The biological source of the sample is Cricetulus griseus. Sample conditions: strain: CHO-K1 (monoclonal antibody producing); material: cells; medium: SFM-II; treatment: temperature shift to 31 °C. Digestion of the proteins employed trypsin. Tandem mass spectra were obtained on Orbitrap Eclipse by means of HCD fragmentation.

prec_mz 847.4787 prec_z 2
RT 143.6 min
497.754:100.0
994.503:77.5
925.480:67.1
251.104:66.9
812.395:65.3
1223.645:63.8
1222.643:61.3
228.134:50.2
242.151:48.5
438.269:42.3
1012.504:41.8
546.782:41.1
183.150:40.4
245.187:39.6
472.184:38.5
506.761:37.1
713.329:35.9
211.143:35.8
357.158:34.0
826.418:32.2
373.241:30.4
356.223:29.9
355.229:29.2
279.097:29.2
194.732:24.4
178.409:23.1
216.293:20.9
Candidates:
- VPC(cam)VDAGLISPLVQLL (prob. 90%)
Molecular formula: C77H132N18O22S | Monoisotopic mass: 1692.9484 Da | Precursor mass error: -3.3 ppm | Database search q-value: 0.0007 | Organism: Cricetulus griseus | Order not shown by the fragments: V1-C3, V4-L8, P11-L12
Matched peaks:
| m/z | ion |
|---|---|
| 994.503 | b10-H2O |
| 925.480 | b9 |
| 812.395 | b8 |
| 1223.645 | b12 isotope |
| 1222.643 | b12 |
| 242.151 | internal-AGL |
| 438.269 | internal-PLVQ |
| 1012.504 | b10 |
| 245.187 | y2 |
| 472.184 | internal-PC(cam)VD |
| 357.158 | b3 |
| 373.241 | y3 |
| 356.223 | y3-NH3 |